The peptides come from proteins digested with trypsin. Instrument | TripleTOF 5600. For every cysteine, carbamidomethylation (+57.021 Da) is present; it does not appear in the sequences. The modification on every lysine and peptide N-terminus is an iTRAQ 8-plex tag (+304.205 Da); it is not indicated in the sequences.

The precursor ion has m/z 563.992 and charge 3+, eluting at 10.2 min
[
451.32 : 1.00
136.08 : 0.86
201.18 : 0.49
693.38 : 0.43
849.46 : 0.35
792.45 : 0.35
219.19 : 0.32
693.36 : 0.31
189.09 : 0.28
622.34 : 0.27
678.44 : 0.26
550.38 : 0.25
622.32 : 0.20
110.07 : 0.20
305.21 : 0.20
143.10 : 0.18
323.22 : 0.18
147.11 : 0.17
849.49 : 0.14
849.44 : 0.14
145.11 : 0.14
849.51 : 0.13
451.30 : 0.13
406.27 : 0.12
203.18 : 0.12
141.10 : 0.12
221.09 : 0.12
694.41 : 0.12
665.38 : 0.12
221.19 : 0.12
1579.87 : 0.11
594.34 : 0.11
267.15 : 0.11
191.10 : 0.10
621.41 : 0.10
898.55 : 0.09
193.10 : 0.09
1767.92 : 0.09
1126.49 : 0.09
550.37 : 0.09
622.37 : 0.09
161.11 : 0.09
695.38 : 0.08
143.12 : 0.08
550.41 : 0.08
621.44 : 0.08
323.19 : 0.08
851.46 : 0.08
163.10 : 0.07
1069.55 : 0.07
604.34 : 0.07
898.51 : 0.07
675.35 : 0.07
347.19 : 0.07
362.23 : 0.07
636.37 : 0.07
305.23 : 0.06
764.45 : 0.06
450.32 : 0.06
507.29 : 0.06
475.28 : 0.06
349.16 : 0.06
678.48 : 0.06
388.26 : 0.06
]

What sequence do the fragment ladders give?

From precursor m/z 563.992 and charge 3+, the neutral mass comes to 1688.954 Da.

In the y series, reading runs from the C-terminus and begins at water plus a proton (19.018):
y1 451.32: +432.30 = K(+304.21)
y2 550.38: +99.06 = V
y? 678.44: +128.06 = a mass that would fit Q, or A + G
y? 898.51: +220.07 = a mass that would fit G + Y
Final y -> MH+: 791.45 = a gap (residues unknown)

From the N-terminus, the b series, with one proton (1.007) as its origin:
b1 406.27: +405.26 = T with the terminal +304.21
b3 622.34: +216.07 = a mass that would fit D + T, or E + S
b4 693.38: +71.04 = A
b5 792.45: +99.07 = V
b6 849.46: +57.01 = G
b8 1069.55: +220.09 = a mass that would fit G + Y
Mass difference, last b ion to MH+ minus H2O: 602.40 = a gap (residues unknown)

Joining the ladders at b 849.46 and y 678.44: 163.07 = Y
Joining the ladders at b 1069.55 and y 678.44: 57.02 = G
Joining the ladders at b 1069.55 and y 550.38: 71.04 = A

These steps get as far as T[216.07]AVGYGAVK, leaving the gaps open.

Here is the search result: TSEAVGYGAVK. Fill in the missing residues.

SE weighs 216.075, for the gap of 216.07.
Whole peptide: calculated 1688.956 Da, measured 1688.954.

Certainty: near certain
Identified fragments: 136.08 (imm(Y)), 193.10 (internal-GY-CO), 221.09 (internal-GY), 406.27 (b1), 451.32 (y1), 475.28 (b2-H2O), 550.38 (y2), 594.34 (a3), 622.34 (b3), 665.38 (a4), 675.35 (b4-H2O), 678.44 (y4), 693.38 (b4), 792.45 (b5), 849.46 (b6), 898.51 (y6), 1069.55 (b8)